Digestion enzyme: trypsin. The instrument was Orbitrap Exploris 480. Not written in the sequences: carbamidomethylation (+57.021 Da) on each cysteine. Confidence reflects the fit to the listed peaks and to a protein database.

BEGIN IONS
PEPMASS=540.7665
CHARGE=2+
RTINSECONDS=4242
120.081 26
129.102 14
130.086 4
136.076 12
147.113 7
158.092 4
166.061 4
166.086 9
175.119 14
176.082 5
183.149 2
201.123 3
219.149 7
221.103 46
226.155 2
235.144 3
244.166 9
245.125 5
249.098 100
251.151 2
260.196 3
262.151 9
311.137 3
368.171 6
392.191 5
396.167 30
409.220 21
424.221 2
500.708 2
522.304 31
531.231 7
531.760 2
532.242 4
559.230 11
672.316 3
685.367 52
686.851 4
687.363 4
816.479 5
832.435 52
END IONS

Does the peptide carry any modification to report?
Yes, it bears cyclisation to pyroglutamate on the N-terminus.

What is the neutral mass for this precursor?
(m/z − 1.00728) × 2 = 1079.518 Da.

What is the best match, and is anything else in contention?
(-17.03)-QHFYLFSR
Estimated confidence: almost certain
Competing matches: none

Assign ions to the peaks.
249.098 b(2) | 832.435 y(6) | 685.367 y(5) | 221.103 a(2) | 522.304 y(4) | 396.167 b(3) | 120.081 Imm-F | 409.220 y(3) | 175.119 y(1) | 136.076 Imm-Y | 559.230 b(4) | 262.151 y(2) | 531.231 a(4) | 368.171 a(3) | 392.191 y(3)-NH3 | 245.125 y(2)-NH3 | 158.092 y(1)-NH3 | 311.137 FY internal | 672.316 b(5) | 424.221 FYL internal | 531.760 prec-H2O^2